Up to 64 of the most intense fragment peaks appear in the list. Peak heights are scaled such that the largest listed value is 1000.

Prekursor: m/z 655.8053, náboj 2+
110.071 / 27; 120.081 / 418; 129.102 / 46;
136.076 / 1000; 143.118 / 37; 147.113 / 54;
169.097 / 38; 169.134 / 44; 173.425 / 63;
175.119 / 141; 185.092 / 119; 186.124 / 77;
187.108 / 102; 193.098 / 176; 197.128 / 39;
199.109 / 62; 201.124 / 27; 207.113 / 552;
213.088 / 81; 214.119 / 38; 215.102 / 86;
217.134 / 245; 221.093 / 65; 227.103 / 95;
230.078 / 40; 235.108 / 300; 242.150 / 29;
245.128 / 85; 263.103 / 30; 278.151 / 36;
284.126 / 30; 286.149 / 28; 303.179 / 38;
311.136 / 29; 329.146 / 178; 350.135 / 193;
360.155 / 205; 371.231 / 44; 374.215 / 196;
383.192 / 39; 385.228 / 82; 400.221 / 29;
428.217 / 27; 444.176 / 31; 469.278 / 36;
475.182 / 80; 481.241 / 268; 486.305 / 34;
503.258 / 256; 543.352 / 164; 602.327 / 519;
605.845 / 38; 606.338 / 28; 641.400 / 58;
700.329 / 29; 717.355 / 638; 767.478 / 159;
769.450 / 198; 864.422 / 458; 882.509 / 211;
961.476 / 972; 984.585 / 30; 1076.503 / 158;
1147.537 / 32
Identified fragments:
136.076 → imm(Y)
961.476 → y8
717.355 → y6
207.113 → a2
602.327 → y5
864.422 → y7
120.081 → imm(F)
235.108 → b2
481.241 → y8 2+
503.258 → y4
217.134 → PF-CO internal
360.155 → DPF internal
374.215 → y3
350.135 → b3
329.146 → EAQ internal
1076.503 → y9
175.119 → y1
185.092 → DP-CO internal
187.108 → DV-CO internal
215.102 → DV internal
245.128 → PF internal
213.088 → DP internal
475.182 → DPFD internal
303.179 → y2
1147.537 → y10
284.126 → ADP internal
263.103 → FD internal
700.329 → y6-NH3
311.136 → EAQ-H2O internal
286.149 → y2-NH3
428.217 → VEAQ internal
Assignment: YADPFDVEAQR
Certainty: almost certain
Mods: none
Elemental formula: C58H83N15O20
Theoretical neutral mass: 1309.5939 Da
Precursor mass error: +1.7 ppm
Backbone bonds with an ion: 10 of 10
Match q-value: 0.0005
Neutral mass: 1309.596 Da

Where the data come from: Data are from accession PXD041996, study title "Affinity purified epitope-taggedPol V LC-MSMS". Sample source (organism): Arabidopsis thaliana. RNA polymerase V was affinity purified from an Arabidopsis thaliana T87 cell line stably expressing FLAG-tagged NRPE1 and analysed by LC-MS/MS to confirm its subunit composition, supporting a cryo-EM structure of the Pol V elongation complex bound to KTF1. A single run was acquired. Sample details: strain: T87 cell line; material: cultured cells; genotype: stably expressing 3xFLAG-10xHis-NRPE1 and GFP; extract: anti-FLAG affinity purified Pol V complex; medium: JPL3 medium. The sample was digested using trypsin. Instrument: Q Exactive, HCD.